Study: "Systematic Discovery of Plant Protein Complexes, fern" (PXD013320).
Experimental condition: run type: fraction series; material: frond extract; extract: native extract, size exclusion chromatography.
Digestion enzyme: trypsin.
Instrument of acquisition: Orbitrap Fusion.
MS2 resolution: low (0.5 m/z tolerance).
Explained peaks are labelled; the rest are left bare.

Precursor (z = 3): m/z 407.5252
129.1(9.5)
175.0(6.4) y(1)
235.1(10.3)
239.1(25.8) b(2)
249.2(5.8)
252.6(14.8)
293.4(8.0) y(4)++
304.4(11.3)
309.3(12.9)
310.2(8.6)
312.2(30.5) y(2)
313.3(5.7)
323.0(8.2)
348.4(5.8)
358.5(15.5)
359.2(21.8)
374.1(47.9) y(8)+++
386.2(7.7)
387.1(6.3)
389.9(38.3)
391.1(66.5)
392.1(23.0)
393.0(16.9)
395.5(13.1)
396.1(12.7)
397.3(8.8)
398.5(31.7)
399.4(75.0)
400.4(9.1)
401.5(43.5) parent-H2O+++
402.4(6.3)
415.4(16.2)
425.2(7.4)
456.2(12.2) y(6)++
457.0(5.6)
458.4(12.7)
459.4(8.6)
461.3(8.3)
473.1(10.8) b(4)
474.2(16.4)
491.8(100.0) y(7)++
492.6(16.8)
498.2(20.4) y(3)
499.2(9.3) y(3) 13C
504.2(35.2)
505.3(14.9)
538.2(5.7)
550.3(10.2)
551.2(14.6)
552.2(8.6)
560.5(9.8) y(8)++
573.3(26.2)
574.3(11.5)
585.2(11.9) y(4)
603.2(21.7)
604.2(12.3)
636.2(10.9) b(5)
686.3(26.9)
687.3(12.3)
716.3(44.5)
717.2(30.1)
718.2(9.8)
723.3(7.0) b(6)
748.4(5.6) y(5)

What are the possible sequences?
THAYYSWHR (secure)

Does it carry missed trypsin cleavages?
No missed cleavages.

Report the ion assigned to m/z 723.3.
Peak at m/z 723.3, assigned b(6): the first 6 residues (THAYYS), charge 1+.

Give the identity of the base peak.
Ion y(7)++ is the peak at m/z 491.8: the last 7 residues (AYYSWHR), charge 2+.